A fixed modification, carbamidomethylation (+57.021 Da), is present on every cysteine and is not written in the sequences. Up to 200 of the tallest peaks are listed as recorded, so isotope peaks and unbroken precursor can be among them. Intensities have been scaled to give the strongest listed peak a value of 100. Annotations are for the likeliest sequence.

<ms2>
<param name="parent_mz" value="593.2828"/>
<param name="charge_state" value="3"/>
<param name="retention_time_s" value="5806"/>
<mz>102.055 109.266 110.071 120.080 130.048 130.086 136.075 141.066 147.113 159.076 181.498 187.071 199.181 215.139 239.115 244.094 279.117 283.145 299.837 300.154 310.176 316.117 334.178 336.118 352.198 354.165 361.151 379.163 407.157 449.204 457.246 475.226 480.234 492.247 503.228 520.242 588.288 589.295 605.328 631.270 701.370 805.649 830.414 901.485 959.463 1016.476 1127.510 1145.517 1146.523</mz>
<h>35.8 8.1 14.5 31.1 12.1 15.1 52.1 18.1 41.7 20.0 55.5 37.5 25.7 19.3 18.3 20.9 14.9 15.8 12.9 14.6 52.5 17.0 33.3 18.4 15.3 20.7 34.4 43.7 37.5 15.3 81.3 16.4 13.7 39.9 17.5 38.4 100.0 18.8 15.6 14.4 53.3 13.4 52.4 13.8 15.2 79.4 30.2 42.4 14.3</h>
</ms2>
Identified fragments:
  147.113 y(1)
  310.176 y(2)
  457.246 y(3)
  588.288 y(4)
  701.370 y(5)
  830.414 y(6)
  959.463 y(7)
  480.234 y(7)²⁺
  1016.476 y(8)
  1145.517 y(9)
  187.071 b(2)
  244.094 b(3)
  407.157 b(4)
  520.242 b(5)
  130.086 y(1)-NH3
  1127.510 y(9)-H2O
  159.076 a(2)
  379.163 a(4)
  492.247 a(5)
  279.117 MF internal
  300.154 LEG internal
  316.117 EGE internal
  334.178 GYI internal
  336.118 DGY internal
  449.204 DGYI internal
  102.055 imm. E
  120.080 imm. F
  136.075 imm. Y
  589.295 y(4)+i
  1146.523 y(9)+i
Proposed sequence: ADGYILEGEELMFYK (near certain)
Theoretical neutral mass: 1776.8280 Da; Mass error: -0.8 ppm; Share of listed intensity explained: 75%; Neutral mass: 1776.827 Da

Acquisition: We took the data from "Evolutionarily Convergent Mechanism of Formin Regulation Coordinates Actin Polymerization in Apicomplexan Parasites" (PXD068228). The specimen is from Toxoplasma gondii ME49. Experimental condition: strain: ME49; extract: in-gel tryptic digest. Proteolysis was carried out with trypsin. The data come from Orbitrap Eclipse.